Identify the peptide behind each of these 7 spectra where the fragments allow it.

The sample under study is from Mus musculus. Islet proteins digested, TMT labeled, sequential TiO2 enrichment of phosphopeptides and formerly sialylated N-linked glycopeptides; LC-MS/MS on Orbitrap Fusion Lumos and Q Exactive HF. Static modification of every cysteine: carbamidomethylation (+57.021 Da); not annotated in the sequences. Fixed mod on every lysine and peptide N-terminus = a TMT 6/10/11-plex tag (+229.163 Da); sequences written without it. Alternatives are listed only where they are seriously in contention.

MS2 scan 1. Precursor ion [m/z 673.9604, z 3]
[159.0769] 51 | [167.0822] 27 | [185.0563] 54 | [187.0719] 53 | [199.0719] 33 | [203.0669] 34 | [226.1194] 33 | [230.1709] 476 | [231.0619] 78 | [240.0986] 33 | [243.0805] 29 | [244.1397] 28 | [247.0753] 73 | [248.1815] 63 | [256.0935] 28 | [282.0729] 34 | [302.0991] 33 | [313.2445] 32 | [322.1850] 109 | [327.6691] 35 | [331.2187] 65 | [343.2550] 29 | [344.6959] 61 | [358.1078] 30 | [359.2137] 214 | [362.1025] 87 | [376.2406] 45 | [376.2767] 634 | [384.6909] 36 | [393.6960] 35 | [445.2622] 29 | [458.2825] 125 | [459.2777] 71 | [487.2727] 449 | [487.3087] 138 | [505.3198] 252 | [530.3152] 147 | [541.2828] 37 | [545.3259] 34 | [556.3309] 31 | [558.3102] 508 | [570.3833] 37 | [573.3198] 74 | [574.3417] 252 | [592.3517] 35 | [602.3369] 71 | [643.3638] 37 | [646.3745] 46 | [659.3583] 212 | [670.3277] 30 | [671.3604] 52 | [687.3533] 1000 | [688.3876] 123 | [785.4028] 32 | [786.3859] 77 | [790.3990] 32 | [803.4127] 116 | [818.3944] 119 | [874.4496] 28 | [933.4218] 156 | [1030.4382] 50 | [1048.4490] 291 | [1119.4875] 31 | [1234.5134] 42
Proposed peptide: EQAEMDDADNS(ph)EK - 0.99
Molecular formula: C72[13C]8H129N18[15N]2O36PS; Share of listed intensity explained: 81%; Protein: Serine/threonine-protein kinase PRP4 homolog (Prp4k, Q61136); Species: Mus musculus
Peak annotations: y1+ at 376.2767, y2+ at 505.3198, b1+ at 359.2137, b2+ at 487.2727, b3+ at 558.3102, b4+ at 687.3533, b5+ at 818.3944, b6+ at 933.4218, b7+ at 1048.4490, b8+ at 1119.4875, b9+ at 1234.5134, y2-H2O+ at 487.3087, y3-H3PO4+ at 574.3417, y4-H3PO4+ at 688.3876, y4-H3PO4++ at 344.6959, y5-H3PO4+ at 803.4127, y6-H3PO4+ at 874.4496, b3-NH3+ at 541.2828, b4-NH3+ at 670.3277, b7-H2O+ at 1030.4382, a1+ at 331.2187, a2+ at 459.2777, a3+ at 530.3152, a4+ at 659.3583, a5+ at 790.3990, internal-DA-CO at 159.0769, internal-DA at 187.0719, internal-DD-CO at 203.0669, internal-DD at 231.0619, internal-MD at 247.0753, internal-DDA at 302.0991, internal-MDD at 362.1025, tag ion at 230.1709

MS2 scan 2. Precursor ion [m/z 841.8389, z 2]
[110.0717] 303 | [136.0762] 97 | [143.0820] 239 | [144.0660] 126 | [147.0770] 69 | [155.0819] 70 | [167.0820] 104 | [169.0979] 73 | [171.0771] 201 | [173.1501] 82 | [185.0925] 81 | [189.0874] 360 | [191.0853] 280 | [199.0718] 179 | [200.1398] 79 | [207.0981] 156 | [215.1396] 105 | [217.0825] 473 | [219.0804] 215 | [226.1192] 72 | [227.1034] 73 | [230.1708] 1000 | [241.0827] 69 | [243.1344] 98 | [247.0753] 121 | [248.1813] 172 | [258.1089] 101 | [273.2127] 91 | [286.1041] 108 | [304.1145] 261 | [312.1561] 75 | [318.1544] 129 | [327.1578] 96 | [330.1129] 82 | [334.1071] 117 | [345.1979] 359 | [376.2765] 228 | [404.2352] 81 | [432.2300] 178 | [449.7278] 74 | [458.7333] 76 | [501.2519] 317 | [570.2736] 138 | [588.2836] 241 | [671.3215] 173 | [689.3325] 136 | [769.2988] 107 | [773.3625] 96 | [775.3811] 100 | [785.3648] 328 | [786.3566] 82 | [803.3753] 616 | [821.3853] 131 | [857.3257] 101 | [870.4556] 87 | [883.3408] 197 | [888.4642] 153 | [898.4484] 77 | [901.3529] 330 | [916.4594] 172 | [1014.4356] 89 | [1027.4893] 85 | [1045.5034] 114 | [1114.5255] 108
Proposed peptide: DSS(ph)STNLESMDTS - 0.70; DSSS(ph)TNLESMDTS - 0.25
Protein: Cullin-associated NEDD8-dissociated protein 1 (Cand1, Q6ZQ38); Species: Mus musculus
Peak annotations (first sequence): y2+ at 207.0981, b1+ at 345.1979, b2+ at 432.2300, b6+ at 901.3529, b7+ at 1014.4356, y2-H2O+ at 189.0874, y3-H2O+ at 304.1145, b3-H3PO4+ at 501.2519, b4-H3PO4+ at 588.2836, b5-H3PO4+ at 689.3325, b5-H2O+ at 769.2988, b6-H3PO4+ at 803.3753, b6-H2O+ at 883.3408, b7-H3PO4+ at 916.4594, b8-H3PO4+ at 1045.5034, a2+ at 404.2352, internal-SMD at 334.1071, tag ion at 230.1708

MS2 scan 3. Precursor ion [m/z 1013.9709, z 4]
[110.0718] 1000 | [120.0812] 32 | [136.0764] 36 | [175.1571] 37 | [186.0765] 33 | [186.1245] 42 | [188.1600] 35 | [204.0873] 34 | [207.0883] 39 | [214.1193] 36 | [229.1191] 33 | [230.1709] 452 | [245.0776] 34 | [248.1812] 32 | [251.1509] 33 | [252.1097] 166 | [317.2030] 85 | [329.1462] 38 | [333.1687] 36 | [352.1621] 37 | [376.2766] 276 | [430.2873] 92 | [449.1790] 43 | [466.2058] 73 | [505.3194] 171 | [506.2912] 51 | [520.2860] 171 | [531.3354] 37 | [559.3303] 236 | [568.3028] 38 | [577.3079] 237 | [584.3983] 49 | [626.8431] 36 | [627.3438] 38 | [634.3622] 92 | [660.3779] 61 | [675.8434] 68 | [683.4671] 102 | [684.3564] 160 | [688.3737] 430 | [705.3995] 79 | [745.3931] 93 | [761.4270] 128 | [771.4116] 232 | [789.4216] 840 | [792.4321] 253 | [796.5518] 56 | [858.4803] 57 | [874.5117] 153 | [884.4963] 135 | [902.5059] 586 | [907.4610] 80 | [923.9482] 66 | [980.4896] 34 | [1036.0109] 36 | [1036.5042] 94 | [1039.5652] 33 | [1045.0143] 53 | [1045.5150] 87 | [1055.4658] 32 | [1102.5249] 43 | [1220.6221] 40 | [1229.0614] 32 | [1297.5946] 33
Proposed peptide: SLEETLHNVDLSS(ph)DDELPRDEEALEDSAEEK - 0.45; SLEETLHNVDLS(ph)SDDELPRDEEALEDSAEEK - 0.45
Protein: Caveolae-associated protein 2 (Cavin2, Q63918); Species: Mus musculus
Peak annotations (first sequence): y1+ at 376.2766, y2+ at 505.3194, y3+ at 634.3622, y4+ at 705.3995, y5+ at 792.4321, y6+ at 907.4610, y7+ at 1036.5042, y9+ at 1220.6221, y14++ at 923.9482, y15++ at 980.4896, y16++ at 1045.0143, y17++ at 1102.5249, b1+ at 317.2030, b2+ at 430.2873, b3+ at 559.3303, b4+ at 688.3737, b5+ at 789.4216, b6+ at 902.5059, b7+ at 1039.5652, b7++ at 520.2860, b8++ at 577.3079, b9++ at 626.8431, b10++ at 684.3564, y16-H2O++ at 1036.0109, b5-H2O+ at 771.4116, b6-H2O+ at 884.4963, b8-H2O++ at 568.3028, b10-NH3++ at 675.8434, a3+ at 531.3354, a4+ at 660.3779, a5+ at 761.4270, a6+ at 874.5117, internal-NV-CO at 186.1245, internal-NV at 214.1193, internal-DL at 229.1191, internal-DE at 245.0776, internal-LH at 251.1509, internal-HN at 252.1097, internal-NVD at 329.1462, internal-HNVD at 466.2058, imm(H) at 110.0718, tag ion at 230.1709, b9++ isotope at 627.3438, y16++ isotope at 1045.5150

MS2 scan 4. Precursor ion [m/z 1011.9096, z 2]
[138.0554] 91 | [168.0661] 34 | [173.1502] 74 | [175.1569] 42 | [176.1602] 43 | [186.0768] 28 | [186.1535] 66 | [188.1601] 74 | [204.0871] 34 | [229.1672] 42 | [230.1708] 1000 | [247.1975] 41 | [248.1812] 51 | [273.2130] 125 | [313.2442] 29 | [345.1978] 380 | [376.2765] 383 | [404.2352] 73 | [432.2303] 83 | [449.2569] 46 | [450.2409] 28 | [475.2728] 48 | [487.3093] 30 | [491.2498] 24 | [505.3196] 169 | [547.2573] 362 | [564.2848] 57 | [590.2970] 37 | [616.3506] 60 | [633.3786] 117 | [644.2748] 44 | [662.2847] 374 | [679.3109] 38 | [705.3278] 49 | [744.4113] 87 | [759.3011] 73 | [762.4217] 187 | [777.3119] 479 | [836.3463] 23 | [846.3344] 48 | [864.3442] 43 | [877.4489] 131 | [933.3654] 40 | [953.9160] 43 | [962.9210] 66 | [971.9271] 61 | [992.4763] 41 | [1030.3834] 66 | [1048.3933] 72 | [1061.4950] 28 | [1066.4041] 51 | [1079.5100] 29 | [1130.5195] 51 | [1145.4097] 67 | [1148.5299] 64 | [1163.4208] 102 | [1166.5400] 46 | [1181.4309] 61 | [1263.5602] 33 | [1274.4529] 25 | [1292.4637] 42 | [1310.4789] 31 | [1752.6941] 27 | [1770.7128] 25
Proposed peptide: DSDDDSS(ph)DDEQEK - 0.70; DSDDDS(ph)SDDEQEK - 0.30
Protein: Splicing factor 3B subunit 2 (Sf3b2, Q3UJB0); Species: Mus musculus
Peak annotations (first sequence): y1+ at 376.2765, y2+ at 505.3196, y3+ at 633.3786, y4+ at 762.4217, y5+ at 877.4489, y6+ at 992.4763, b1+ at 345.1978, b2+ at 432.2303, b3+ at 547.2573, b4+ at 662.2847, b5+ at 777.3119, b6+ at 864.3442, y2-H2O+ at 487.3093, y3-NH3+ at 616.3506, y4-H2O+ at 744.4113, y7-H3PO4+ at 1061.4950, y8-H3PO4+ at 1148.5299, y9-H3PO4+ at 1263.5602, b4-H2O+ at 644.2748, b5-H2O+ at 759.3011, b6-H2O+ at 846.3344, b7-H3PO4+ at 933.3654, b8-H3PO4+ at 1048.3933, b9-H3PO4+ at 1163.4208, b10-H3PO4+ at 1292.4637, a2+ at 404.2352, a6+ at 836.3463, parent-H3PO4++ at 962.9210, tag ion at 230.1708

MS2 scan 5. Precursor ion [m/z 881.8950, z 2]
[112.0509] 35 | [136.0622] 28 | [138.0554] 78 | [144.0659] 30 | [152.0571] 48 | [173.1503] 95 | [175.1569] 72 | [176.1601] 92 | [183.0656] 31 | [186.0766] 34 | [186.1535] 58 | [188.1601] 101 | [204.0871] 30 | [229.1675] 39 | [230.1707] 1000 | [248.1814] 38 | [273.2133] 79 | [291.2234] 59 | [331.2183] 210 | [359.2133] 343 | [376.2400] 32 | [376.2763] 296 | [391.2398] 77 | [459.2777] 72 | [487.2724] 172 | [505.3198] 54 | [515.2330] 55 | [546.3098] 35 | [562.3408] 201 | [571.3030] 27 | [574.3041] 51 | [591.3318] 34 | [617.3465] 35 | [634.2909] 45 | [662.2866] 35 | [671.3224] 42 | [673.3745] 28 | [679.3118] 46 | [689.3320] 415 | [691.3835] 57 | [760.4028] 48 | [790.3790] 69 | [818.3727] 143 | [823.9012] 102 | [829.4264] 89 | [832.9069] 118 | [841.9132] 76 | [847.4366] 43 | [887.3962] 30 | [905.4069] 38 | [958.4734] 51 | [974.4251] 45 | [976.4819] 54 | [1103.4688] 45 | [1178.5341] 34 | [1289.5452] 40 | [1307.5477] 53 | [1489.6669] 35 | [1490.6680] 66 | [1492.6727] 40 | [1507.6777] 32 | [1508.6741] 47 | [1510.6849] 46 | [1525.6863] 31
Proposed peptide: EQSDESS(ph)EGEK - 0.98
Molecular formula: C62[13C]8H114N15[15N]2O33P; Share of listed intensity explained: 65%; Protein: Transcriptional regulator ATRX (Atrx, Q61687); Species: Mus musculus
Peak annotations: y1+ at 376.2763, y2+ at 505.3198, y3+ at 562.3408, y4+ at 691.3835, b1+ at 359.2133, b2+ at 487.2724, b3+ at 574.3041, b4+ at 689.3320, b5+ at 818.3727, b6+ at 905.4069, y4-H2O+ at 673.3745, y5-H3PO4+ at 760.4028, y6-H3PO4+ at 847.4366, y7-H3PO4+ at 976.4819, y9-H3PO4+ at 1178.5341, b4-H2O+ at 671.3224, b6-H2O+ at 887.3962, b7-H3PO4+ at 974.4251, b8-H3PO4+ at 1103.4688, b10-H3PO4+ at 1289.5452, a1+ at 331.2183, a2+ at 459.2777, a3+ at 546.3098, a5+ at 790.3790, parent-H3PO4++ at 832.9069, tag ion at 230.1707

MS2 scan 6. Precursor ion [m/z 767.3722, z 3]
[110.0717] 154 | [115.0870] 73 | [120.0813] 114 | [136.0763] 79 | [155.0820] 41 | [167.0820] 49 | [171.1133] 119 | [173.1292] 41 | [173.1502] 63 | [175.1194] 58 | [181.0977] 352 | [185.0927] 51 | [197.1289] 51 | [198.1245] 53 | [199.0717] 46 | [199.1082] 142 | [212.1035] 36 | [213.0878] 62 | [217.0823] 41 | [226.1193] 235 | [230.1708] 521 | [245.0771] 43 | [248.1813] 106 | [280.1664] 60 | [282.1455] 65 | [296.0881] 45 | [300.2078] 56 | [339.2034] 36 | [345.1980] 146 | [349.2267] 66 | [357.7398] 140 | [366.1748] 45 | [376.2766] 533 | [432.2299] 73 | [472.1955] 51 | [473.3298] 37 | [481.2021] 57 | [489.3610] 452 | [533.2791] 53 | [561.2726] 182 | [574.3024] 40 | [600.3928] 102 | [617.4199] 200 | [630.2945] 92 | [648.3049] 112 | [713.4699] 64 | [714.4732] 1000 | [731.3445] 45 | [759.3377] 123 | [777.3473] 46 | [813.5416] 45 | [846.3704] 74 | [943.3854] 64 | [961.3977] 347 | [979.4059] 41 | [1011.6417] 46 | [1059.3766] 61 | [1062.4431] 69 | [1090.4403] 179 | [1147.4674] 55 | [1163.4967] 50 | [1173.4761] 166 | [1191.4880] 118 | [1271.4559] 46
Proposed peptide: DSESES(ph)DETPTVPQLK - 0.90
Molecular formula: C88[13C]8H157N20[15N]2O40P; Share of listed intensity explained: 75%; Protein: H/ACA ribonucleoprotein complex subunit DKC1 (Dkc1, Q9ESX5); Species: Mus musculus
Peak annotations: y1+ at 376.2766, y2+ at 489.3610, y3+ at 617.4199, y4+ at 714.4732, y4++ at 357.7398, y5+ at 813.5416, y7+ at 1011.6417, b1+ at 345.1980, b2+ at 432.2299, b3+ at 561.2726, b4+ at 648.3049, b5+ at 777.3473, b7+ at 1059.3766, y3-NH3+ at 600.3928, y4-NH3++ at 349.2267, b4-H2O+ at 630.2945, b5-H2O+ at 759.3377, b6-H3PO4+ at 846.3704, b7-H3PO4+ at 961.3977, b8-H3PO4+ at 1090.4403, b9-H3PO4+ at 1191.4880, b9-H2O+ at 1271.4559, a3+ at 533.2791, internal-TP-CO at 171.1133, internal-TP-H2O at 181.0977, internal-VP at 197.1289, internal-PQ-CO at 198.1245, internal-SE-H2O at 199.0717, internal-TP at 199.1082, internal-SE at 217.0823, internal-PQ at 226.1193, internal-DE at 245.0771, internal-PQL at 339.2034, tag ion at 230.1708

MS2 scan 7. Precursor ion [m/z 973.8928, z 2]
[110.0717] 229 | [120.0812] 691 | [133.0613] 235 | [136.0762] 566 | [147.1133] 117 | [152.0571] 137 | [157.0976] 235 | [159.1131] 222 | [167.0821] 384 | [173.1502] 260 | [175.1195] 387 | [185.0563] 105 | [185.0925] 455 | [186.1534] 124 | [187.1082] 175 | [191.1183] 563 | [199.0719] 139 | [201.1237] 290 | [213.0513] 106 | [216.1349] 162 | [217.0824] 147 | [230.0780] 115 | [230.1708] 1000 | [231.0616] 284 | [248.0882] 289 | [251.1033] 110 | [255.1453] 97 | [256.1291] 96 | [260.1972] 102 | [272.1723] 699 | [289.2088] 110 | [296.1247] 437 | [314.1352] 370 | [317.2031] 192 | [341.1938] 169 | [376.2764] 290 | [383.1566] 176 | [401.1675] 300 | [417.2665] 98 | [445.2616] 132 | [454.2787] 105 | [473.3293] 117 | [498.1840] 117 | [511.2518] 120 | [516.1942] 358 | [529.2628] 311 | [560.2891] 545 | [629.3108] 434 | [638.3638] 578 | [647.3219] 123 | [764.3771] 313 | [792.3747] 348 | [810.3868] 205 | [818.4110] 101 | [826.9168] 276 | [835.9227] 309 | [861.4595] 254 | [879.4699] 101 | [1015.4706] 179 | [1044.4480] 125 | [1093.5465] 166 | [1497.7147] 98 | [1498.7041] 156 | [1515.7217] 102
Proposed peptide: SQDSYPGS(ph)PS(ph)LS(ph)PR - 0.75; SQDS(ph)YPGS(ph)PSLS(ph)PR - 0.15
Protein: Ran-binding protein 10 (Ranbp10, Q6VN19); Species: Mus musculus
Peak annotations (first sequence): y1+ at 175.1195, y2+ at 272.1723, b1+ at 317.2031, b2+ at 445.2616, b3+ at 560.2891, b4+ at 647.3219, b5+ at 810.3868, y2-NH3+ at 255.1453, y3-H3PO4+ at 341.1938, y4-H3PO4+ at 454.2787, b4-H2O+ at 629.3108, b5-H2O+ at 792.3747, a1+ at 289.2088, a2+ at 417.2665, imm(Y) at 136.0762, tag ion at 230.1708